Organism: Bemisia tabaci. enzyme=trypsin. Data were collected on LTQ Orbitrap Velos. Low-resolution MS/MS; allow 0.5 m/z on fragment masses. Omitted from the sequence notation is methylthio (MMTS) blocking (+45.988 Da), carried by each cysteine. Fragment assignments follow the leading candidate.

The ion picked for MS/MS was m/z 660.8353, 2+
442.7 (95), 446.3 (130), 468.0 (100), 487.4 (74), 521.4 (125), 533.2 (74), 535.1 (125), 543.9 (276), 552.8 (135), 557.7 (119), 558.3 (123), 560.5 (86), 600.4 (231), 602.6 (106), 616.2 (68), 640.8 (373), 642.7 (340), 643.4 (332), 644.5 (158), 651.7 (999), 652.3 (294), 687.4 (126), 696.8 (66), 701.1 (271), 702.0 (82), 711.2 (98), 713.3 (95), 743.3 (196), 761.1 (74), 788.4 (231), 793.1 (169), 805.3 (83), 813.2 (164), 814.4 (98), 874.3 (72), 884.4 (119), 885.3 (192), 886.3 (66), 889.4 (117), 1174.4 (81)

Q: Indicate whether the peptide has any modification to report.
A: No modifications to list.

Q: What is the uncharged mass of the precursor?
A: It is 1319.656 Da, since (m/z − 1.00728) × 2 gives that value.

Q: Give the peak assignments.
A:
- 487.4: y4
- 533.2: b5
- 552.8: y10(2+)
- 558.3: y5
- 616.2: b6-H2O
- 651.7: precursor-H2O(2+)
- 687.4: y6
- 788.4: y7
- 889.4: y8
- 1174.4: b11

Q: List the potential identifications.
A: TDTNTTEAQIVK
Posterior probability: 0.99

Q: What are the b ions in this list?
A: b5 and b11.

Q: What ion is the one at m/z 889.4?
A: The m/z 889.4 peak is y8, meaning the last 8 residues (TTEAQIVK), charge 1+.